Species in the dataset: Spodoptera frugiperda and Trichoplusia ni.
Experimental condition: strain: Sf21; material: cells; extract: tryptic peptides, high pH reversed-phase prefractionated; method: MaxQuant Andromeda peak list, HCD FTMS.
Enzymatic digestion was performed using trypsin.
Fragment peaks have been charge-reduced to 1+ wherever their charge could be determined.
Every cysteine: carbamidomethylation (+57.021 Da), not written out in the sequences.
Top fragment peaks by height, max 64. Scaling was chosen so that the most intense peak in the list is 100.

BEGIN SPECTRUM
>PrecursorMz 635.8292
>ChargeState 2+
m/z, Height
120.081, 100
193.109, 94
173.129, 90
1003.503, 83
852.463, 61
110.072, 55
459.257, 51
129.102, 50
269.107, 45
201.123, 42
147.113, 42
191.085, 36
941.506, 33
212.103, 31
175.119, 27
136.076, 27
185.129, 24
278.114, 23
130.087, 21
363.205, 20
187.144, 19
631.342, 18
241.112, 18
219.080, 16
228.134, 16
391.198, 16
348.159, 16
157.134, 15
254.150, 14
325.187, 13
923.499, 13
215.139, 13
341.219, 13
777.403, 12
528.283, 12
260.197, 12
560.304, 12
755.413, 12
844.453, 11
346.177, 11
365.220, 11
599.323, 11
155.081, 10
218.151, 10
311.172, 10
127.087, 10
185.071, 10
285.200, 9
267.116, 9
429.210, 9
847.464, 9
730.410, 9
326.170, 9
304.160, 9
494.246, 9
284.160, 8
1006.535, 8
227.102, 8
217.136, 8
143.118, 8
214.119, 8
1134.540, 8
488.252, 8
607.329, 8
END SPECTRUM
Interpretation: TVM[+15.9949]APGVAYFAK
Probability: 99%
Modifications: oxidation on M3
Chemical formula: C59H91N13O16S
Mass error: +0.9 ppm
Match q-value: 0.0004
Order not fixed by the main ion series: T1-V2, G6-V7
Ion assignments:
- y(1)+, 147.113
- y(2)+, 218.151
- y(3)+, 365.220
- y(4)+, 528.283
- y(5)+, 599.323
- y(7)+, 755.413
- y(8)+, 852.463
- y(9)+, 923.499
- b(2)+, 201.123
- b(3)+, 348.159
- y(1)-H2O+, 129.102
- y(1)-NH3+, 130.087
- y(10)-CH4SO+, 1006.535
- b(3)-CH4SO+, 284.160
- a(2)+, 173.129
- internal-GVA, 228.134
- internal-PGV, 254.150
- internal-APGV, 325.187
- internal-GVAY, 391.198
- internal-PGVAY, 488.252
- imm F, 120.081
- imm Y, 136.076